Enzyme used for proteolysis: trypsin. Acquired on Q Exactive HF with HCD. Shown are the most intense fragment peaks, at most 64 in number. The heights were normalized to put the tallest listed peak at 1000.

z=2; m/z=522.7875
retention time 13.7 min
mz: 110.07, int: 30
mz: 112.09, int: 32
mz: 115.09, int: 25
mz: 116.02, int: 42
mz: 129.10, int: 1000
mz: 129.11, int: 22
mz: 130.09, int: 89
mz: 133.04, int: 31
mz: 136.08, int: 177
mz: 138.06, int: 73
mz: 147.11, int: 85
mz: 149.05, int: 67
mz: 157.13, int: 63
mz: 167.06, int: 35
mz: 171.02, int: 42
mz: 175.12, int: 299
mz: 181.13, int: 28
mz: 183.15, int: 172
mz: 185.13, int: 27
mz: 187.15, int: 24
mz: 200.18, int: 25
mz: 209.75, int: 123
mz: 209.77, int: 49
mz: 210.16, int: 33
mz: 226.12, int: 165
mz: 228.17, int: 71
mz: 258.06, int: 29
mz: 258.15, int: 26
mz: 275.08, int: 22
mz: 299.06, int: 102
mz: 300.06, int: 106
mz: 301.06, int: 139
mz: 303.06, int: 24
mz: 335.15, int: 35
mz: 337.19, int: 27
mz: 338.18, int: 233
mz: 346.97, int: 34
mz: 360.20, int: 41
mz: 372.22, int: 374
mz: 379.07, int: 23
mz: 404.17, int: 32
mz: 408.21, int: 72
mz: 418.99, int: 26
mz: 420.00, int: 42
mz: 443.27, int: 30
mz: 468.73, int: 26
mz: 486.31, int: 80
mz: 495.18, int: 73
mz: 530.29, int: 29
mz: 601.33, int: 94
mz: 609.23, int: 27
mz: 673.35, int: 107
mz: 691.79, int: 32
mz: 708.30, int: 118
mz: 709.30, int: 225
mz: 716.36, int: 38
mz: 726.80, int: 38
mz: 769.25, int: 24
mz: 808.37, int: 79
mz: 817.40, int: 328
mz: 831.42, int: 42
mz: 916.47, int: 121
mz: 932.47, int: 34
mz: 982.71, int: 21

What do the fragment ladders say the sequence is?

A neutral mass of 1043.560 Da follows from the precursor at m/z 522.7875 with charge 2+.

y series, read from the C-terminus, starting from water plus a proton (19.018):
y1 147.11: +128.09 = K
y3 372.22: +225.11 = perhaps P + Q (order unknown)
y4 443.27: +71.05 = A
y5 530.29: +87.02 = S
y6 601.33: +71.04 = A
y7 716.36: +115.03 = D
y8 817.40: +101.04 = T
y9 916.47: +99.07 = V
The last y ion falls 128.10 short of MH+, which corresponds to K

Reading from the N-terminal end, the b series starts at a proton (1.007):
b2 228.17: +227.16 = perhaps K + V (order unknown)
b? 673.35: +445.18 = an unread stretch
Last b ion to MH+ minus water: 353.21 = an unread stretch

Result: KVTDASA(225.11 Da)K, incomplete where a mass is shown.

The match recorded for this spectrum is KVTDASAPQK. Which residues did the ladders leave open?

PQ weighs 225.111, for the gap of 225.11.
Peptide mass: 1043.561 Da (calculated).

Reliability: near certain
Marked peaks:
- 129.10: y_1-18
- 130.09: y_1-17
- 147.11: y_1
- 200.18: a_2
- 210.16: b_2-18
- 228.17: b_2
- 258.15: b_5^2
- 372.22: y_3
- 443.27: y_4
- 530.29: y_5
- 601.33: y_6
- 673.35: b_7
- 716.36: y_7
- 817.40: y_8
- 916.47: y_9